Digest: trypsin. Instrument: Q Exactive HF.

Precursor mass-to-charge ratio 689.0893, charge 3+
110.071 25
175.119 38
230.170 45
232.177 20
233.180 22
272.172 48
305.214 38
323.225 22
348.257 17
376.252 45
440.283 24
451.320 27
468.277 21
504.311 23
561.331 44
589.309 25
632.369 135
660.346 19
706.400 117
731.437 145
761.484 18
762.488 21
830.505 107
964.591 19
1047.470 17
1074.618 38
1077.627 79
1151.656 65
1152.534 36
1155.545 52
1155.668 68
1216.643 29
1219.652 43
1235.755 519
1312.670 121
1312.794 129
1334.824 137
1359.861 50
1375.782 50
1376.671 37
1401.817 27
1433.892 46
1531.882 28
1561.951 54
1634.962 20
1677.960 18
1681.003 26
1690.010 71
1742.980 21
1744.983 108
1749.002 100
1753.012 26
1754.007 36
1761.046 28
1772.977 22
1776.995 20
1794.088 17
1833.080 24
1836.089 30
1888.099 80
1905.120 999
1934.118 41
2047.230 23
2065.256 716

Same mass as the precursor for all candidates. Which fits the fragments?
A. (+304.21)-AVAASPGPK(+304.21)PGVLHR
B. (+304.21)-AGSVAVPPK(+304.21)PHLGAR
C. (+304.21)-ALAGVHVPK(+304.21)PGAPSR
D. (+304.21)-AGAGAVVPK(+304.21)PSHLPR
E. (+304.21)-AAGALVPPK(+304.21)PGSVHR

Choice D, (+304.21)-AGAGAVVPK(+304.21)PSHLPR. b and y ion matches: 3 for A, 3 for B, 3 for C, 17 for D and 5 for E.

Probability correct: 0.99
Peak assignments: 110.071 [H immonium], 175.119 [y1], 272.172 [y2], 305.214 [intact tag], 348.257 [a1], 376.252 [b1], 504.311 [b3], 561.331 [b4], 632.369 [b5], 706.400 [y6], 731.437 [b6], 830.505 [b7], 964.591 [PK(+304.21)PSHL internal], 1235.755 [y8], 1334.824 [y9], 1359.861 [b9], 1433.892 [y10], 1561.951 [y12], 1681.003 [b12], 1690.010 [y14], 1794.088 [b13], 2065.256 [parent]